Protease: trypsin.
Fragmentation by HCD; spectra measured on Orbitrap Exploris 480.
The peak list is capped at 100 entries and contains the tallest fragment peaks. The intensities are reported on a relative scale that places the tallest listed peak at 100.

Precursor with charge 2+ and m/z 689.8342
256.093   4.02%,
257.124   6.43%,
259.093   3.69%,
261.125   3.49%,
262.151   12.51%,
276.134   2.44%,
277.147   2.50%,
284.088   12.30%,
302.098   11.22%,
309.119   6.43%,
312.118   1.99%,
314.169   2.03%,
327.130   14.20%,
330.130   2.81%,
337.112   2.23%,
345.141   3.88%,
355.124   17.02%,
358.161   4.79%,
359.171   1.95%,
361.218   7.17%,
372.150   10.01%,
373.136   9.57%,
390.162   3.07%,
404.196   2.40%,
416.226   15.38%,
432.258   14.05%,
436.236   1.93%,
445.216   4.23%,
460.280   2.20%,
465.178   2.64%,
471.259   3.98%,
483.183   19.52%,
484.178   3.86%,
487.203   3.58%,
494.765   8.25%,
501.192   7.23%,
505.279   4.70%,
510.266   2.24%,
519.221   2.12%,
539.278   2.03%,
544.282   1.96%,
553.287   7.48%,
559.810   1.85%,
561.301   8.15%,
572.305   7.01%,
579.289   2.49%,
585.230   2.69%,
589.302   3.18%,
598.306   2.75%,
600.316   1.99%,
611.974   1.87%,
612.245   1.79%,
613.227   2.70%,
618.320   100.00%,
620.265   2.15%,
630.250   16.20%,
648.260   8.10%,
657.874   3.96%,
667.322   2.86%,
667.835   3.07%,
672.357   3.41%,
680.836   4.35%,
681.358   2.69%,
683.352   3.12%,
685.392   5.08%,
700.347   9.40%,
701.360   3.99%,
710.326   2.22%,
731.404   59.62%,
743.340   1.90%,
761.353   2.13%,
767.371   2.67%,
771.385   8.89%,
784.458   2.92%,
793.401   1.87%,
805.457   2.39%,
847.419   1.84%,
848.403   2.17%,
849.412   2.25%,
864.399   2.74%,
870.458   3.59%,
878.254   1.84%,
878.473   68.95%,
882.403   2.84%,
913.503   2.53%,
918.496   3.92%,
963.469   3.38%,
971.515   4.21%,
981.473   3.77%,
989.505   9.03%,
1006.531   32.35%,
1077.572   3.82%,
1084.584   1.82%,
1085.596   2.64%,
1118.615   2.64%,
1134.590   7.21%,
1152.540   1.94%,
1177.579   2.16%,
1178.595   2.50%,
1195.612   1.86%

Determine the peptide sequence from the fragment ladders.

Precursor m/z 689.8342 at 2+ works out to 1377.654 Da neutral mass.

From the C-terminus, the y series, with water plus one proton (19.018) as its origin:
y2 262.151: +243.133 = a gap (could be D + K, or R + S, in either order)
y3 361.218: +99.067 = V
y4 432.258: +71.040 = A
y5 561.301: +129.043 = E
y6 618.320: +57.019 = G
y7 731.404: +113.084 = L/I
y8 878.473: +147.069 = F
y9 1006.531: +128.058 = Q
y10 1077.572: +71.041 = A
y11 1134.590: +57.018 = G
Beyond the last y ion, up to the whole peptide (MH+): 244.07 = a gap (could be D + E, or M(+15.99) + P, in either order)

Series: b; read from: N-terminus; start: a proton (1.007):
b 302.098: +301.091 = a gap (could be D + W, in either order)
b 373.136: +71.038 = A
b 501.192: +128.056 = Q
b 648.260: +147.068 = F
b 761.353: +113.093 = L/I

That gives [gap 244.07]GAQFLGEAV[gap 243.133]; these steps do not settle the rest. Read L as L or I.

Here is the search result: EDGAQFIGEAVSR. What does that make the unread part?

ED accounts for the 244.07 gap (calc. 244.070).
SR accounts for the 243.133 gap (calc. 243.133).
Whole peptide: calculated 1377.652 Da, measured 1377.654.

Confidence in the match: 0.99
Peak labels:
y2 262.15
y3 361.22
y4 432.26
y5 561.30
y6 618.32
y7 731.40
y8 878.47
y9 1006.53
y10 1077.57
y10^2+ 539.28
y11 1134.59
b3 302.10
b4 373.14
b5 501.19
b6 648.26
b7 761.35
y5-NH3 544.28
y6-H2O 600.32
y9-NH3 989.51
y9-H2O^2+ 494.77
b3-H2O 284.09
b4-H2O 355.12
b5-H2O 483.18
b6-H2O 630.25
b7-H2O 743.34
a4 345.14
a6 620.27
prec-H2O^2+ 680.84
GAQ internal 257.12
QF internal 276.13
DGAQ internal 372.15
GAQF internal 404.20